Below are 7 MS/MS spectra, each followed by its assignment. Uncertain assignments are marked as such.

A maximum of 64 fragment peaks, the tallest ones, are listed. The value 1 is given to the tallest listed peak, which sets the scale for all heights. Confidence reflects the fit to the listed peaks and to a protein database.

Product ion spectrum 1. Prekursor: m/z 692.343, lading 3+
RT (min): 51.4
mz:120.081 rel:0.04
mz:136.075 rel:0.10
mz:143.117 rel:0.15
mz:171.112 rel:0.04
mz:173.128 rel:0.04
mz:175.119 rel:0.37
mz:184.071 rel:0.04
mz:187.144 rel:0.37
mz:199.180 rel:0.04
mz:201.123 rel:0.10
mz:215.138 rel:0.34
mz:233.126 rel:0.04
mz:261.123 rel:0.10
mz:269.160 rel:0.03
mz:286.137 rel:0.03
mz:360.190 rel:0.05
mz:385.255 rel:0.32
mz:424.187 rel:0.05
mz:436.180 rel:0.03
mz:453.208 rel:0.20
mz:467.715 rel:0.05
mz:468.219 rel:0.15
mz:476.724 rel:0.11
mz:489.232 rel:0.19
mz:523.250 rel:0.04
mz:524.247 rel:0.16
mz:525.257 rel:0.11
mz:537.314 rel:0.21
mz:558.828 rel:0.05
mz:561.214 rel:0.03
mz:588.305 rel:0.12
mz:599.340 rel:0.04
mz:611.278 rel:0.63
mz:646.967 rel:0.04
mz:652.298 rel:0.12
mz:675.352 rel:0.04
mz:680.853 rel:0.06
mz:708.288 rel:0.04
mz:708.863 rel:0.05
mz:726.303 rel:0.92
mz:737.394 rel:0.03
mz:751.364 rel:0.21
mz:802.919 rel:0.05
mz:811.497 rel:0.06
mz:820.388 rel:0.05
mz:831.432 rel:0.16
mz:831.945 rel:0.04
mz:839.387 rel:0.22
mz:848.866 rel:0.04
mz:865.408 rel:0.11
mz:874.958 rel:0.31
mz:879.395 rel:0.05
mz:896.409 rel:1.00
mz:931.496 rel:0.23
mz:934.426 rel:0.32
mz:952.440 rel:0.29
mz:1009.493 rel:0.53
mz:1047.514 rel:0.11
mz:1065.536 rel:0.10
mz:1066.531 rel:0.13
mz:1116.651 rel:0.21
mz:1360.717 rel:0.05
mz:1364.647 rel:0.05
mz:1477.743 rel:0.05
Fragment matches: 136.075 imm Y, 143.117 internal LG-CO, 171.112 internal LG, 173.128 internal SI-CO, 175.119 y1+, 201.123 internal SI, 233.126 a2+, 261.123 b2+, 286.137 internal GID, 360.190 internal PYV, 424.187 b3+, 436.180 y3-NH3+, 453.208 y3+, 489.232 internal PYVE, 523.250 b4+, 524.247 y4+, 588.305 internal PYVEV, 611.278 y5+, 652.298 b5+, 708.288 y6-H2O+, 726.303 y6+, 751.364 b6+, 839.387 y7+, 865.408 b7+, 896.409 y8+, 934.426 b8-H2O+, 952.440 b8+, 1009.493 y9+, 1047.514 b9-H2O+
Suggested sequence: YPYVEVNSILGIDSAYDR as its M+1 isotope
Confidence in the match: good, 90%
Bonds covered: 15 of 17; Precursor neutral mass: 2074.007 Da (M+1 peak); Residues the ladder does not order: Y1-P2, Y16-D17

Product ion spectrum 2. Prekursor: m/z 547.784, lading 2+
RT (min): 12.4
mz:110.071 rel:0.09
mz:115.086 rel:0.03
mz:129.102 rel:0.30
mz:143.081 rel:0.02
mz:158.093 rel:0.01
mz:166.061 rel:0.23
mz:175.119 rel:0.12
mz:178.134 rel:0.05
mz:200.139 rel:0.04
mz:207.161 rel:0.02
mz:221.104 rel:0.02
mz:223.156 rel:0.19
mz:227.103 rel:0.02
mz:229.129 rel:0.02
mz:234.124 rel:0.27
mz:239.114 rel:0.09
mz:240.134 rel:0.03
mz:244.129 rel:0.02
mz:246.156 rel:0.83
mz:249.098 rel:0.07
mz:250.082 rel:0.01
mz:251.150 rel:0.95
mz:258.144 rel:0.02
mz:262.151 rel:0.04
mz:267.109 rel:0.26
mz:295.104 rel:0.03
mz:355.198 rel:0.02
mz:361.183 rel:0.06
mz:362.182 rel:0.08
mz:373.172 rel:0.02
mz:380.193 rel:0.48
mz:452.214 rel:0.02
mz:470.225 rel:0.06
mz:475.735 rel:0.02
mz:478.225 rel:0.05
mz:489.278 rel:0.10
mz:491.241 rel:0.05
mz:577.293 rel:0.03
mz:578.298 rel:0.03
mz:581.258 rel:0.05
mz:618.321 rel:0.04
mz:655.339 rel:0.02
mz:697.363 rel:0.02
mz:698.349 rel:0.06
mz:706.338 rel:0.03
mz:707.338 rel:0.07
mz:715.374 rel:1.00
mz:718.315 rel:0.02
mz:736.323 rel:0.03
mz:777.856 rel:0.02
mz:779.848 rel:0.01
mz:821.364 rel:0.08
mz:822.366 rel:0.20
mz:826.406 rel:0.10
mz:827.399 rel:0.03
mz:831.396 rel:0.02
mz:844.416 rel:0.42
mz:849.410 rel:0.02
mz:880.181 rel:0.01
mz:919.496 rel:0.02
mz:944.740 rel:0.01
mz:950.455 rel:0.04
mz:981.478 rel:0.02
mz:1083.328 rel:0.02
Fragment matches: 110.071 imm H, 158.093 y1-NH3+, 175.119 y1+, 223.156 a2+, 227.103 internal EP, 229.129 y2-NH3+, 239.114 internal HE-CO, 240.134 internal EK-H2O, 244.129 internal KN[+0.9840], 246.156 y2+, 249.098 internal HE-H2O, 251.150 b2+, 258.144 internal EK, 267.109 internal HE, 355.198 internal PEK, 361.183 y3+, 362.182 b3-H2O+, 373.172 internal EKN[+0.9840], 380.193 b3+, 452.214 b8-NH3++, 470.225 internal PEKN[+0.9840], 489.278 y4+, 491.241 y8++, 618.321 y5+, 697.363 y6-H2O+, 698.349 y6-NH3+, 715.374 y6+, 826.406 y7-H2O+, 831.396 b7-H2O+, 844.416 y7+, 849.410 b7+, 981.478 y8+
Suggested sequence: LHEPEKN[+0.9840]AR
Confidence in the match: firm, 99%
Bonds covered: 8 of 8; Precursor neutral mass: 1093.553 Da; Residues the ladder does not order: none

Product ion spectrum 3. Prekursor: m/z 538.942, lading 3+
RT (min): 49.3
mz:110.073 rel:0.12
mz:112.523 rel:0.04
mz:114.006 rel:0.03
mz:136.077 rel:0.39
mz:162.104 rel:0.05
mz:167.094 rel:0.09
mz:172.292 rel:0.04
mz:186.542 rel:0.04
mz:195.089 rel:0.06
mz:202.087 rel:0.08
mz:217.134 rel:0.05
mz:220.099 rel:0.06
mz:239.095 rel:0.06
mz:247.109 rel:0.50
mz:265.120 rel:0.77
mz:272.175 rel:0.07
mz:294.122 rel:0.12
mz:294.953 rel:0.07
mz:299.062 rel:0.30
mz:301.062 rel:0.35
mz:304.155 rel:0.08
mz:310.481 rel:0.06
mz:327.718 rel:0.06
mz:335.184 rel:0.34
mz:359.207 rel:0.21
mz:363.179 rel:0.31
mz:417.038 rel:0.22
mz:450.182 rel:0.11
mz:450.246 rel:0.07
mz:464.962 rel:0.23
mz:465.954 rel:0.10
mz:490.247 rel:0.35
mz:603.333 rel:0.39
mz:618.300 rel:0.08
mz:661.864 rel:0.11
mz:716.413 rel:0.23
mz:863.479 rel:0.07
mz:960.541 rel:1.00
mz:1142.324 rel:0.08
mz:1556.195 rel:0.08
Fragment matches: 110.073 imm H, 136.077 imm Y, 167.094 internal GH-CO, 195.089 internal GH, 265.120 a2+, 272.175 y2+, 359.207 y3+, 363.179 internal PAGH, 490.247 y4+, 603.333 y5+, 661.864 y12++, 716.413 y6+, 863.479 y7+, 960.541 y8+
Suggested sequence: EYPAGHPFLLMSPR
Confidence in the match: firm, 99%
Bonds covered: 8 of 13; Precursor neutral mass: 1613.804 Da; Residues the ladder does not order: E1-Y2, P3-H6, P13-R14

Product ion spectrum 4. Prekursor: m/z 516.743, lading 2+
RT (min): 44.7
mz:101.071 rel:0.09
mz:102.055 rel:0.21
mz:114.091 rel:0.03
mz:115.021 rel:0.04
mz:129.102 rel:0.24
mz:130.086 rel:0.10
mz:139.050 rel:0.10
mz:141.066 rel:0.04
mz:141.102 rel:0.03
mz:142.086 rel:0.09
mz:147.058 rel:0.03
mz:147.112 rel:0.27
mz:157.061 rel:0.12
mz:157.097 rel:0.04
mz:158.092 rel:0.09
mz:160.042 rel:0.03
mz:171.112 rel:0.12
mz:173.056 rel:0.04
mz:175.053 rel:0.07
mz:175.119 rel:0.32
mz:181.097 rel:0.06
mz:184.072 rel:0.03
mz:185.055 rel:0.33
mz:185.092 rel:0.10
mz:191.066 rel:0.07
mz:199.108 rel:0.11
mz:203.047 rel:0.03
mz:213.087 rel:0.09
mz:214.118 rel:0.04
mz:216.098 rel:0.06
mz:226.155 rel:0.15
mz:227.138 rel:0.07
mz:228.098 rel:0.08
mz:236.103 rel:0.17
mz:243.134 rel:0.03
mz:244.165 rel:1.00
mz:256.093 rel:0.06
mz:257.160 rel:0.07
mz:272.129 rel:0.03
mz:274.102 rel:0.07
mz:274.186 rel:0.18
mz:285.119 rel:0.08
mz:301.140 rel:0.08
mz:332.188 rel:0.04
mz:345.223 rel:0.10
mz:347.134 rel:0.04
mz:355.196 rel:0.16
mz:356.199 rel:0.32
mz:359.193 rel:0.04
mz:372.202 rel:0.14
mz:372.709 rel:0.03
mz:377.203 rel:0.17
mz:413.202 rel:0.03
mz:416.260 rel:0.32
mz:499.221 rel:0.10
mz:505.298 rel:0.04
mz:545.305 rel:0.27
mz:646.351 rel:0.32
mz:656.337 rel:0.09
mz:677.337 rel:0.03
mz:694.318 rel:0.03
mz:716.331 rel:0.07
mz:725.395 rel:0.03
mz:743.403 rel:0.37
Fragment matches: 102.055 imm E, 158.092 y1-NH3+, 175.053 a1+, 175.119 y1+, 203.047 b1+, 257.160 y2-NH3+, 274.186 y2+, 345.223 y3+, 372.202 y7++, 416.260 y4+, 545.305 y5+, 646.351 y6+, 725.395 y7-H2O+, 743.403 y7+
Suggested sequence: [+42.0106]-C[+57.0215]SPTEAAVR
Confidence in the match: firm, 99%
Bonds covered: 8 of 8; Precursor neutral mass: 1031.471 Da; Residues the ladder does not order: none

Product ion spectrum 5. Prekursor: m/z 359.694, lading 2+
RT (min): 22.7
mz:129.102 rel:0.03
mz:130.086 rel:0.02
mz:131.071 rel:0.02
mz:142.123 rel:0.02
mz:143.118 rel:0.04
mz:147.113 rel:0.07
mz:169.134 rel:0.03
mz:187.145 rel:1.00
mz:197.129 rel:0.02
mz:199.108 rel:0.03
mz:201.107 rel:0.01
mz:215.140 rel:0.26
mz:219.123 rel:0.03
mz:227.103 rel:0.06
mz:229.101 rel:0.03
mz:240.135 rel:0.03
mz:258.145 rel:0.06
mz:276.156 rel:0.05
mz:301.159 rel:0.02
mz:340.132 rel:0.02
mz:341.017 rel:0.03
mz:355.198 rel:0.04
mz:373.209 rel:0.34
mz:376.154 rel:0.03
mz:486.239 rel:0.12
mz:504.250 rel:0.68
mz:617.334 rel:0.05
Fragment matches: 129.102 y1-H2O+, 130.086 y1-NH3+, 147.113 y1+, 187.145 a2+, 197.129 b2-H2O+, 199.108 internal PE-CO, 201.107 internal MP-CO, 215.140 b2+, 227.103 internal PE, 229.101 internal MP, 258.145 y2-H2O+, 276.156 y2+, 355.198 y3-H2O+, 373.209 y3+, 486.239 y4-H2O+, 504.250 y4+, 617.334 y5+
Suggested sequence: TLMPEK
Confidence in the match: firm, 99%
Bonds covered: 5 of 5; Precursor neutral mass: 717.373 Da; Residues the ladder does not order: none

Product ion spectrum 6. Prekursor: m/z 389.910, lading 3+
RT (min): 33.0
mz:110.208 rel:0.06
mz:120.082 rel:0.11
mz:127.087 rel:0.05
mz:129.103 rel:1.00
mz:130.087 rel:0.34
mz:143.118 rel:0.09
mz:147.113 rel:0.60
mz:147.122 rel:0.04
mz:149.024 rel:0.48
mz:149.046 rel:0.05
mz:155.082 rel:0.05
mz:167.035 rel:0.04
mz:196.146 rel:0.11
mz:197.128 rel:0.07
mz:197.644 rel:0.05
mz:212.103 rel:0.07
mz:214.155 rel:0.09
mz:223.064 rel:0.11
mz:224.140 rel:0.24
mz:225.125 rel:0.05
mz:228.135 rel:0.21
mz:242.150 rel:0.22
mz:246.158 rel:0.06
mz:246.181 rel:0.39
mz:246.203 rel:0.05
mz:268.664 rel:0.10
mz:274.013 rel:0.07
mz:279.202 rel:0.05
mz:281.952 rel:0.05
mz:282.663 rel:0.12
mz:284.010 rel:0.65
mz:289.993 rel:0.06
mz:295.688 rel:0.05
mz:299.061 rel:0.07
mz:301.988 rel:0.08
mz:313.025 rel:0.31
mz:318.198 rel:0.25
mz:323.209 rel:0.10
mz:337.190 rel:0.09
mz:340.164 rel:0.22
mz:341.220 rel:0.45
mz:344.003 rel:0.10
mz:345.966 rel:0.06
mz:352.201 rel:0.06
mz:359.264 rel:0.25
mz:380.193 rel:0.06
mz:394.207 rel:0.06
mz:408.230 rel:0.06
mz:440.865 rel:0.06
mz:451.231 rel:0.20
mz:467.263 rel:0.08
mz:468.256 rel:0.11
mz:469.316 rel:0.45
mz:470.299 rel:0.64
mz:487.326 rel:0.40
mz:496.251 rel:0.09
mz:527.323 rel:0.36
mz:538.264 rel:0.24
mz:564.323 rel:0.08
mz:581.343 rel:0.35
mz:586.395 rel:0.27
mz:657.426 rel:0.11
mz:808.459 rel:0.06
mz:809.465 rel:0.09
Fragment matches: 129.103 y1-H2O+, 130.087 y1-NH3+, 147.113 y1+, 246.181 y2+, 282.663 b6-NH3++, 340.164 internal GPNA, 341.220 internal VQL, 359.264 y3+, 469.316 y4-H2O+, 470.299 y4-NH3+, 487.326 y4+, 527.323 y10++, 564.323 b6-NH3+, 581.343 b6+, 586.395 y5+, 657.426 y6+, 808.459 b8+, 809.465 b8+ iso1
Suggested sequence: IKGPNAVQLVK as its M+1 isotope
Confidence in the match: fair, 75%
Lower-ranked matches: IKGPN[+0.9840]AVQLVK (speculative, 10%)
Precursor neutral mass: 1166.708 Da (M+1 peak)

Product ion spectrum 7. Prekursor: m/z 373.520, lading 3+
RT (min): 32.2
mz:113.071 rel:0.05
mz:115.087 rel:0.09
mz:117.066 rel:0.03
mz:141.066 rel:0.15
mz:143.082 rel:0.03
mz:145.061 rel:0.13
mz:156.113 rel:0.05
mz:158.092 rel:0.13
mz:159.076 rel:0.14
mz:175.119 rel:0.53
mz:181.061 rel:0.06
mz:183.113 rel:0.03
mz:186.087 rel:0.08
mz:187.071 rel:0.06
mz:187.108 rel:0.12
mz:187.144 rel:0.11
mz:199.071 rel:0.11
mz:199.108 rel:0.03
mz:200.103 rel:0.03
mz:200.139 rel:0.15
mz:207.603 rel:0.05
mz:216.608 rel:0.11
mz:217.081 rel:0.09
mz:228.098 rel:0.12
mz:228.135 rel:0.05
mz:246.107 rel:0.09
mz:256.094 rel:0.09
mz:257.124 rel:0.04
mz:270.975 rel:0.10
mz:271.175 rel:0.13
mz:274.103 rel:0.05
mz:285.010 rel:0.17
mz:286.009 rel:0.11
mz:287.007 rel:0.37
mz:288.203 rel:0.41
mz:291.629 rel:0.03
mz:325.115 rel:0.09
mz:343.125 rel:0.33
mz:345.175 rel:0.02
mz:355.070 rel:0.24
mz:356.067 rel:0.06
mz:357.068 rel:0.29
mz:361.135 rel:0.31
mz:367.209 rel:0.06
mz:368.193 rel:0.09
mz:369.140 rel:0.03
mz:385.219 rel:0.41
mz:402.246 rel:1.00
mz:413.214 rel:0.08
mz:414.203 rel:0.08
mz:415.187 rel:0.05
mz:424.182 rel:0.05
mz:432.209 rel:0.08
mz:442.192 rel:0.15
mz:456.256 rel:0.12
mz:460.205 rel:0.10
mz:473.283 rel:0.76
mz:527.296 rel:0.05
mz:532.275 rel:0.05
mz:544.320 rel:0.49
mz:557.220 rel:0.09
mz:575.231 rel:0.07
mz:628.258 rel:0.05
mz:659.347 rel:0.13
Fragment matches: 115.087 internal AA-CO, 117.066 a2+, 141.066 internal GT-H2O, 143.082 internal AA, 145.061 b2+, 158.092 y1-NH3+, 159.076 internal GT, 175.119 y1+, 186.087 internal AN, 187.071 internal DA, 199.071 internal TD-H2O, 200.139 internal NL-CO, 217.081 internal TD, 228.098 b3-H2O+, 228.135 internal NL, 246.107 b3+, 256.094 internal GTD-H2O, 257.124 internal AAN, 271.175 y2-NH3+, 274.103 internal GTD, 288.203 y2+, 343.125 b4-H2O+, 361.135 b4+, 385.219 y3-NH3+, 402.246 y3+, 432.209 a5+, 442.192 b5-H2O+, 456.256 y4-NH3+, 460.205 b5+, 473.283 y4+, 527.296 y5-NH3+, 544.320 y5+, 557.220 b6-H2O+, 575.231 b6+, 628.258 b7-H2O+, 659.347 y6+
Suggested sequence: SGTDVDAANLR
Confidence in the match: firm, 99%
Bonds covered: 9 of 10; Precursor neutral mass: 1117.538 Da; Residues the ladder does not order: S1-G2

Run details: This one is from Homo sapiens. The sample was digested using trypsin. For these spectra the fragmentation method was HCD.